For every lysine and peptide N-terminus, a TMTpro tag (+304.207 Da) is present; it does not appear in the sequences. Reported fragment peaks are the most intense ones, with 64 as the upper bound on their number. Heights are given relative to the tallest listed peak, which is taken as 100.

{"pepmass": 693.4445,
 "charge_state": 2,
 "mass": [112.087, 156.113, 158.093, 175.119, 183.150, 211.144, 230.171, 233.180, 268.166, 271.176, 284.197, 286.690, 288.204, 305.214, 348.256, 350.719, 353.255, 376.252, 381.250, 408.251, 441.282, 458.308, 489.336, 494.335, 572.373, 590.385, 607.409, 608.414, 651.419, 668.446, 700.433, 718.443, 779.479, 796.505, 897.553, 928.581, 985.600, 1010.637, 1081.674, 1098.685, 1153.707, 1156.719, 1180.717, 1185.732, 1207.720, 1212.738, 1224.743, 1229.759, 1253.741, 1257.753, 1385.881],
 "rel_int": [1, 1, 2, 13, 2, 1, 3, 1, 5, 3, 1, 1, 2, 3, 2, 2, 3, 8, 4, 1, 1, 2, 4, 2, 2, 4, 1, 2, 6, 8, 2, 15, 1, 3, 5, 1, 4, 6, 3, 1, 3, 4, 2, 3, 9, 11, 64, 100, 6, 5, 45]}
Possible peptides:
1. ALTQPLGLLR (near certain)
Elemental formula: C57[13C]7H113N15[15N]2O16
Calculated mass: 1384.8727 Da
Error: +1.3 ppm
Share of listed intensity explained: 41%
Fragment assignments: R-NH3 immonium = 112.09, y1-NH3 = 158.09, y1 = 175.12, internal-PLG = 268.17, y2-NH3 = 271.18, internal-LGL = 284.20, y2 = 288.20, intact tag = 305.21, a1 = 348.26, b1 = 376.25, internal-PLGL = 381.25, y4-NH3 = 441.28, y4 = 458.31, b2 = 489.34, internal-PLGLL = 494.34, b3-H2O = 572.37, b3 = 590.39, y6-NH3 = 651.42, y6 = 668.45, b4-H2O = 700.43, b4 = 718.44, y7-NH3 = 779.48, y7 = 796.51, y8 = 897.55, b6 = 928.58, b7 = 985.60, y9 = 1010.64, b8 = 1098.69, precursor = 1385.88

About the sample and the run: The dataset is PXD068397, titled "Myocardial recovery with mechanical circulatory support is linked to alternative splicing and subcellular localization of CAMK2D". Sample: Homo sapiens. The peptides come from proteins digested with trypsin. Source instrument: Q Exactive HF-X. Multiply charged fragments may be listed at their singly charged m/z, since the data were charge-deconvoluted.